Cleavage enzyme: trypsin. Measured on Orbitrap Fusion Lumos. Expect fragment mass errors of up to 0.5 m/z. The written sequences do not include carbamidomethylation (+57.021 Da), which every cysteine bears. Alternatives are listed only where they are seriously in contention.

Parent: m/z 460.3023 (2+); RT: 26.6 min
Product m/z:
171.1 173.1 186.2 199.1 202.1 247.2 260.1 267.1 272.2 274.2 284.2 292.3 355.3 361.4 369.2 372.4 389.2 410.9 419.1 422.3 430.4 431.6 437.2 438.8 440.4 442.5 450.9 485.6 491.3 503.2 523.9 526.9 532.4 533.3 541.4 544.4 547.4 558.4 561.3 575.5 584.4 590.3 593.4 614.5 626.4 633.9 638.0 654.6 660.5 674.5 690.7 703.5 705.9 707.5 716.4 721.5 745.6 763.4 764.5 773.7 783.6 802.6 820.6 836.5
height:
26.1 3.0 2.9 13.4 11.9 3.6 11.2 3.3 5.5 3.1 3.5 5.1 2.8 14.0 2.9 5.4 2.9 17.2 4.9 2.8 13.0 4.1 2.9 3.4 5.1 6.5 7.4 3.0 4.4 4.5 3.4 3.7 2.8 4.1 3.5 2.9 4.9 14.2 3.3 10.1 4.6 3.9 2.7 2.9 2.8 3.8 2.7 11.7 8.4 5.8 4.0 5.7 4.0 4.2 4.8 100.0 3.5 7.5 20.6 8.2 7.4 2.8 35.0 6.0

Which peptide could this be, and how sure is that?
VVYKGLLK
Reliability: confident

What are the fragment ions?
171.1 a(2)
199.1 b(2)
260.1 y(2)
355.3 y(3)-H2O
361.4 y(6)++
410.9 y(7)++
430.4 y(4)
431.6 y(4) M+1
547.4 b(5)
558.4 y(5)
660.5 b(6)
721.5 y(6)
773.7 b(7)
802.6 y(7)-H2O
820.6 y(7)

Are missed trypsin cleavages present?
Cleavage was missed after K4, for a total of 1.

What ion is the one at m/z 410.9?
m/z 410.9 is due to y(7)++, that is, the last 7 residues (VYKGLLK), charge 2+.

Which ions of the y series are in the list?
y2, y4, y5, y6 and y7.